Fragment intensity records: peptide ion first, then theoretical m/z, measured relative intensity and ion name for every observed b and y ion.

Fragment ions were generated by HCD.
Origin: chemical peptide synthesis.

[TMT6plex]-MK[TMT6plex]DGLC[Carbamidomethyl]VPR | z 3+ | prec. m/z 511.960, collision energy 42
175.119	39	y1
272.172	37	y2
359.738	7	b2^2
361.211	12	b1
371.240	9	y3
417.251	73	b3^2
445.762	54	b4^2
502.304	59	b5^2
531.271	13	y4
582.320	56	b6^2
587.334	12	y8^2
631.854	5	b7^2
644.355	7	y5
701.376	100	y6
816.403	14	y7
833.496	2	b3
890.517	3	b4
1003.601	3	b5
1163.632	2	b6

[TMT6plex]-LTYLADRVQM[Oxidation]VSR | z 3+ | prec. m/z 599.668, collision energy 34
175.119	100	y1
262.151	17	y2
343.254	50	b1
361.219	17	y3
444.302	17	b2
446.245	50	y7^2
531.811	33	b7^2
581.345	33	b8^2
607.365	83	b3
636.313	17	y5
645.374	50	b9^2
718.892	17	b10^2
720.449	50	b4
791.486	33	b5
811.942	17	b12^2
906.513	50	b6

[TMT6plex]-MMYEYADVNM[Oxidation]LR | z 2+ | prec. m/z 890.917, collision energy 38
175.119	59	y1
288.203	32	y2
361.211	100	b1
492.251	66	b2
648.350	10	y5
655.315	35	b3
784.357	83	b4
947.420	32	b5
1018.458	18	b6
1133.484	84	b7
1232.553	14	b8
1346.596	8	b9

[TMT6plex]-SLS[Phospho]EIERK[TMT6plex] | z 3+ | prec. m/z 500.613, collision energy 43
266.692	34	y2^2
317.202	46	b1
331.213	8	y3^2
376.276	100	y1
387.755	48	y4^2
430.286	25	b2
452.277	8	y5^2

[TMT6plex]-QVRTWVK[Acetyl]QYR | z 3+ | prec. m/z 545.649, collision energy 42
175.119	100	y1
307.203	30	b3^2
318.677	2	y4^2
338.182	27	y2
357.727	11	b4^2
358.229	78	b1
368.211	2	y5^2
450.766	24	b5^2
457.297	37	b2
466.241	36	y3
500.301	30	b6^2
585.353	40	b7^2
589.825	3	y8^2
613.398	3	b3
636.346	80	y4
639.359	10	y9^2
649.383	22	b8^2
730.914	13	b9^2
735.415	51	y5
900.525	3	b5
921.494	24	y6
999.594	7	b6
1022.542	21	y7
1169.699	3	b7
1277.711	2	y9

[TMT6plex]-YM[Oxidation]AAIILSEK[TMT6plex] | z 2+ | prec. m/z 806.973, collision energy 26
376.276	94	y1
393.234	64	b1
505.318	26	y2
540.269	32	b2
592.350	85	y3
611.306	25	b3
682.343	43	b4
705.434	86	y4
795.427	67	b5
818.518	100	y5
908.511	53	b6
931.603	42	y6
1002.640	39	y7
1021.595	42	b7
1073.677	34	y8
1108.627	12	b8
1220.712	25	y9
1237.670	20	b9

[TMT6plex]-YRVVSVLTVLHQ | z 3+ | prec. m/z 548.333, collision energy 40
147.076	26	y1
275.171	6	b2^2
284.135	30	y2
374.239	1	b4^2
397.219	5	y3
417.755	6	b5^2
467.290	17	b6^2
523.832	43	b7^2
574.355	100	b8^2
623.890	32	b9^2
680.432	8	b10^2
834.503	2	b5
933.572	8	b6
1046.656	8	b7
1147.704	16	b8
1246.772	9	b9

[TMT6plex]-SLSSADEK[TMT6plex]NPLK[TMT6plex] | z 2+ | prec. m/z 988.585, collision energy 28
317.202	33	b1
376.276	68	y1
430.286	30	b2
489.360	3	y2
517.318	19	b3
586.413	100	y3
593.882	78	y6^2
604.350	14	b4
638.861	8	b8^2
651.395	6	y7^2
675.387	14	b5
686.914	5	y8^2
695.883	37	b9^2
700.456	38	y4
730.430	10	y9^2
744.409	16	b10^2
773.946	16	y10^2
790.414	86	b6
800.951	27	b11^2
830.488	16	y11^2
919.457	19	b7
1057.713	28	y5
1186.756	57	y6
1276.715	29	b8
1301.783	17	y7
1390.758	72	b9
1459.852	19	y9
1487.811	6	b10
1546.884	24	y10
1600.895	20	b11
1659.968	13	y11

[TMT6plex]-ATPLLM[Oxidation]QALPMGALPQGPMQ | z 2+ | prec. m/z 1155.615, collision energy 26
147.076	2	y1
278.117	1	y2
375.170	9	y3
402.255	3	b2
432.191	21	y4
560.250	2	y5
612.392	2	b4
657.302	100	y6
725.476	3	b5
770.387	10	y7
872.511	2	b6
898.445	2	y9
1000.570	3	b7
1071.607	9	b8
1126.538	22	y11
1184.691	47	b9
1239.622	2	y12
1412.784	4	b11
1469.806	1	b12
1540.843	7	b13
1653.927	26	b14
1879.038	1	b16